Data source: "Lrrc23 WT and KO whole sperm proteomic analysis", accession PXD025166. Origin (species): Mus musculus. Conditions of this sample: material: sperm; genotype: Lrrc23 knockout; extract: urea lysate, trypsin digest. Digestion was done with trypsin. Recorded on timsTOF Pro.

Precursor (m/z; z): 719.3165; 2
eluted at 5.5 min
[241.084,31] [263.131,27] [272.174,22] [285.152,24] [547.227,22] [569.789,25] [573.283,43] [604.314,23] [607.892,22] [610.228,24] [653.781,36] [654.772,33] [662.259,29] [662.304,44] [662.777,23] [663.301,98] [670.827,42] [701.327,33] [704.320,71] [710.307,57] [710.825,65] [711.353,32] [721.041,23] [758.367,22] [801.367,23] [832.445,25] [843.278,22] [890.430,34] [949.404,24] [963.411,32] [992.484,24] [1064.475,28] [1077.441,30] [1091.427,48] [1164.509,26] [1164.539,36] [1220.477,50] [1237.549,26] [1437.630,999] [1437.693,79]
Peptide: (cam)-FRPDMEEEEAK
Certainty: 35%
Neutral mass: 1436.618 Da
Annotated peaks:
[241.084,31](?) [263.131,27](?) [272.174,22](?) [285.152,24](?) [547.227,22](?) [569.789,25](?) [573.283,43](b(4)) [604.314,23](?) [607.892,22](?) [610.228,24](?) [653.781,36](?) [654.772,33](?) [662.259,29](?) [662.304,44](?) [662.777,23](?) [663.301,98](?) [670.827,42](?) [701.327,33](?) [704.320,71](b(5)) [710.307,57](precursor-H2O(2+)) [710.825,65](?) [711.353,32](?) [721.041,23](?) [758.367,22](?) [801.367,23](?) [832.445,25](?) [843.278,22](?) [890.430,34](?) [949.404,24](?) [963.411,32](?) [992.484,24](?) [1064.475,28](?) [1077.441,30](y(9)) [1091.427,48](b(8)) [1164.509,26](?) [1164.539,36](?) [1220.477,50](b(9)) [1237.549,26](?) [1437.630,999](precursor) [1437.693,79](?)